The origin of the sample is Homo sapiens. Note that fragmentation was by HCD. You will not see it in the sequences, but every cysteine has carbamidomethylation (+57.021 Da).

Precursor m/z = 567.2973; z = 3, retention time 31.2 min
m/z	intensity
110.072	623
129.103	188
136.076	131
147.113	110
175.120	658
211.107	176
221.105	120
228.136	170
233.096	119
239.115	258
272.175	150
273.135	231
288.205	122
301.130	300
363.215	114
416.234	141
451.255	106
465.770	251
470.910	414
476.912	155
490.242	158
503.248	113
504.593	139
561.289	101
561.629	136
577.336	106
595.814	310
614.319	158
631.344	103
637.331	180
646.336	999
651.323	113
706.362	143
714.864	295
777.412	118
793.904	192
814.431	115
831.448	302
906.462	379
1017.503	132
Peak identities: y1 at 175.12; y4 at 631.34; y6++ at 416.23; y7++ at 465.77; y9++ at 595.81; y10++ at 646.34; y11++ at 714.86; y11+++ at 476.91; y13++ at 793.90; y3-NH3 at 451.26; y4-NH3 at 614.32; y6-NH3 at 814.43; y10-H2O++ at 637.33; y11-NH3++ at 706.36; precursor-H2O+++ at 561.29; precursor-NH3+++ at 561.63; TH-H2O internal at 221.11; TM internal at 233.10; TH internal at 239.12; YH-CO internal at 273.14; YH internal at 301.13; immonium H at 110.07; immonium Y at 136.08
Candidates: {"LGTHTMEVTVYHRR": "99%"}
Mods: none
Formula: C73H118N24O21S
Calculated monoisotopic mass: 1698.8624 Da
Mass error: +4.5 ppm
Intensity explained: 66%
Bond coverage: 8 of 13
Protein match: Melanocyte protein PMEL (PMEL, P40967)
Taxon: Homo sapiens
Measured neutral mass: 1698.870 Da
Stretches of unproven order: G2-T3, M6-E7, T9-V10, Y11-R13